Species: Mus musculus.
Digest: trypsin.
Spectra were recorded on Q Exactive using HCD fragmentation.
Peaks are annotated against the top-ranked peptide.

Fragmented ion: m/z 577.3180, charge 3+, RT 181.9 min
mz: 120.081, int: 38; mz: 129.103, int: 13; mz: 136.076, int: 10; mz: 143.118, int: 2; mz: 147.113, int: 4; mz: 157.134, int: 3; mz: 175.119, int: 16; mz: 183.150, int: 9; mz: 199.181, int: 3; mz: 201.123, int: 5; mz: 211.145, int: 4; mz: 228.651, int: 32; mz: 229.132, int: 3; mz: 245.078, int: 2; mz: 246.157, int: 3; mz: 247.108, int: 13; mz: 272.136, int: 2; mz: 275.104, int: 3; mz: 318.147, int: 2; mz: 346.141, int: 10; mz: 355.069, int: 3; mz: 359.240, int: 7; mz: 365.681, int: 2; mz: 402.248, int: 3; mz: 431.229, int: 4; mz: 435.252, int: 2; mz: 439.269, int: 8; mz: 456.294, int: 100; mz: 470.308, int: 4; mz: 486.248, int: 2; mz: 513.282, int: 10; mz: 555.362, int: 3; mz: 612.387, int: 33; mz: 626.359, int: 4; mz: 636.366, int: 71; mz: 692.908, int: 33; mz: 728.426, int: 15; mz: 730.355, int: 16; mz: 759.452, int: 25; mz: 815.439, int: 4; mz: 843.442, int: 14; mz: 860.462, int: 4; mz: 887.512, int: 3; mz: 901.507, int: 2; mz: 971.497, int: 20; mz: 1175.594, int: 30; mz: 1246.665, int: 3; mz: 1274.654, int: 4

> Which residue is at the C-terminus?
Arginine, symbol R.

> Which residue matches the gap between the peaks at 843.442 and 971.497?
For a gap of 128.055, the match is glutamine (Q), with residue mass 128.059.

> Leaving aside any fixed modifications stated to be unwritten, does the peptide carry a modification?
Yes. Reportable: cyclisation to pyroglutamate on the N-terminus.

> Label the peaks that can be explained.
456.29 [y4], 636.37 [y11(2+)], 120.08 [immonium F], 612.39 [y6], 692.91 [y12(2+)], 228.65 [y4(2+)], 1175.59 [b10], 759.45 [y7], 971.50 [b8], 175.12 [y1], 730.36 [b6], 728.43 [y13(2+)], 843.44 [b7], 247.11 [a2], 346.14 [b3], 136.08 [immonium Y], 513.28 [int. DRIQ], 183.15 [int. PL-CO], 439.27 [y4-NH3], 359.24 [y3], 815.44 [a7], 211.15 [int. PL], 1274.65 [b11], 275.10 [b2], 887.51 [y8], 555.36 [y5], 1246.67 [a11], 246.16 [y2], 229.13 [y2-NH3], 365.68 [b6(2+)], 486.25 [b8(2+)], 318.15 [a3], 272.14 [int. DR]

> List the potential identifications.
(pyro)-QYALDRIQFGVPLAR, 99%

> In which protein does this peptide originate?
Glutaryl-CoA dehydrogenase, mitochondrial (Gcdh, Q60759), residues 314 to 328.